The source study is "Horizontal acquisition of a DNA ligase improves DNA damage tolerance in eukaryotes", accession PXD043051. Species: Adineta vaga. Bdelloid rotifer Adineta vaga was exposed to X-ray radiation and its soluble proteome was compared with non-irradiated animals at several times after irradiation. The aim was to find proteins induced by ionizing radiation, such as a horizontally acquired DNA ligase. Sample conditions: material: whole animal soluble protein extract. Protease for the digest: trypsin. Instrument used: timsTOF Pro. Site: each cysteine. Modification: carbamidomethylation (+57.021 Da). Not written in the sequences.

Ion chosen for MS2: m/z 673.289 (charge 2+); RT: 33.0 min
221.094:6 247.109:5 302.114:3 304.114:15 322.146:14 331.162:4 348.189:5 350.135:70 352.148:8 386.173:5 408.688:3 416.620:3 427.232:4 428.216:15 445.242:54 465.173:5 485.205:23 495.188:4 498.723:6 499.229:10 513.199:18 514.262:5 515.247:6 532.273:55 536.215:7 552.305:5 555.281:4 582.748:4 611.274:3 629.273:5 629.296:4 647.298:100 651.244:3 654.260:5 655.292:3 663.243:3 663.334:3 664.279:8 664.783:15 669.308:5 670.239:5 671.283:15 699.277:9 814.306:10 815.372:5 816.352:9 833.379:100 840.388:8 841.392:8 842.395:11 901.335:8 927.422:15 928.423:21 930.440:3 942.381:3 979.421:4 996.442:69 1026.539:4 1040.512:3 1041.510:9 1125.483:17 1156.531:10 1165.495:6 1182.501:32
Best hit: YGEYWDSPSNK [very high]
Mods: none; Share of listed intensity explained: 77%; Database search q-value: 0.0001; Observed mass: 1344.563 Da; Stretches of unproven order: S9-K11
Ion assignments:
y3: 348.189
y4: 445.242
y5: 532.273
y6: 647.298
y7: 833.379
y8: 996.442
y8++: 498.723
y9: 1125.483
y10: 1182.501
b2: 221.094
b3: 350.135
b4: 513.199
b5: 699.277
b6: 814.306
b7: 901.335
y3-NH3: 331.162
y4-H2O: 427.232
y4-NH3: 428.216
y5-H2O: 514.262
y5-NH3: 515.247
y6-H2O: 629.296
y7-H2O: 815.372
y7-NH3: 816.352
y8-NH3: 979.421
y10-H2O++: 582.748
b4-H2O: 495.188
a4: 485.205
a5: 671.283
p-H2O++: 664.279
p-NH3++: 664.783
WD internal: 302.114
YWD internal: 465.173
GEYW internal: 536.215
Apparently also in the isolation window: TSDLSCQYELK (2+, m/z 672.31): b3 304.114, y4 552.305, y6 840.388, y7 927.422, y8 1040.512